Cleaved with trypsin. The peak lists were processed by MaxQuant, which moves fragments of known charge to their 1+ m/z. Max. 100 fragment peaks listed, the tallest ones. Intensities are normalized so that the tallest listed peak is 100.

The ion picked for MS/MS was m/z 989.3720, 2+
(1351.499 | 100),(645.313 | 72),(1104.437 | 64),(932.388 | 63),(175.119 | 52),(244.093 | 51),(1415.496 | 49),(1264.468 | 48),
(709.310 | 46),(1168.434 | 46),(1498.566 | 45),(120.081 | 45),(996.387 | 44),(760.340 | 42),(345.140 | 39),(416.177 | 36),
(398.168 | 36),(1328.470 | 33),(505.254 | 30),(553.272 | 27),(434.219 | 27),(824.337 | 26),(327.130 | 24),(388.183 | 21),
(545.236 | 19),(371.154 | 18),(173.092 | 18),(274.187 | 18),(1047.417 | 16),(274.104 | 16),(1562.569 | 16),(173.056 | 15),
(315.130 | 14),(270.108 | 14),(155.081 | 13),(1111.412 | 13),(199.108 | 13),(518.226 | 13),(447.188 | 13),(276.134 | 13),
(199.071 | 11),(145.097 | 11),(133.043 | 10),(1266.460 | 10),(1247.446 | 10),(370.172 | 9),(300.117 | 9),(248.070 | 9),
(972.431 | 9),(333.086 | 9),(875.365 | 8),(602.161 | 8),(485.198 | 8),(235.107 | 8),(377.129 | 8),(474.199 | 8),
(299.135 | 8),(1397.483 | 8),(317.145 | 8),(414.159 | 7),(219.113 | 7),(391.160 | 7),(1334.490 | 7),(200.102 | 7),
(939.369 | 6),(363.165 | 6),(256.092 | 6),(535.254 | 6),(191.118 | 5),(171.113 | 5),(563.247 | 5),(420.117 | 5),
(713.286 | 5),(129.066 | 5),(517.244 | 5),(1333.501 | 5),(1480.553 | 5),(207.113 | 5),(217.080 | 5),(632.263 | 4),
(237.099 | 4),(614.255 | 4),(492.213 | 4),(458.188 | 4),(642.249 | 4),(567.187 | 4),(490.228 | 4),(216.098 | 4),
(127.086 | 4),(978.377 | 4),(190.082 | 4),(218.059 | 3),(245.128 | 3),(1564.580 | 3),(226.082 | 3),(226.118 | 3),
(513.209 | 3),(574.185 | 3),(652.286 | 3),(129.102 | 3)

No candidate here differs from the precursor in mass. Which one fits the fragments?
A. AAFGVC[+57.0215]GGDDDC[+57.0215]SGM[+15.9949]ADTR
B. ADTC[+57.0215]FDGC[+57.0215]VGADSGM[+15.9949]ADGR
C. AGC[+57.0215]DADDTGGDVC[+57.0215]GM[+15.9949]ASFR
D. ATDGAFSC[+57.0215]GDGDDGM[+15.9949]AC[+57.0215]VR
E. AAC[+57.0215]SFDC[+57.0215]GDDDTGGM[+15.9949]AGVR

Result: D, ATDGAFSC[+57.0215]GDGDDGM[+15.9949]AC[+57.0215]VR.

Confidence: 99%
Interpreted peaks:
y13-64	1351.499
y6-64	645.313
y11-64	1104.437
y9-64	932.388
y1	175.119
int DGA	244.093
y13	1415.496
y12-64	1264.468
y6	709.310
y11	1168.434
y14-64	1498.566
imm(F)	120.081
y9	996.387
y7-64	760.340
b4	345.140
b5	416.177
b5-18	398.168
y12	1328.470
y4	505.254
y3	434.219
y7	824.337
b4-18	327.130
a5	388.183
b6-18	545.236
b2	173.092
y2	274.187
y10-64	1047.417
int TDG	274.104
y14	1562.569
int DG	173.056
b3-18	270.108
b2-18	155.081
y10	1111.412
int GAF	276.134
int TD-18	199.071
a2	145.097
imm(C(cam))	133.043
int SC[+57.0215]	248.070
int C[+57.0215]GD	333.086
y8-64	875.365
int FS	235.107
y13-18	1397.483
a4	317.145
int AF	219.113
int DGAF	391.160
y8	939.369
int GAFS	363.165
int TDG-18	256.092
a6	535.254
int AF-28	191.118
b6	563.247
int SC[+57.0215]GD	420.117
int GA	129.066
int FS-28	207.113
int TD	217.080
b7-18	632.263
y9-18	978.377
int C[+57.0215]G	218.059
y5	652.286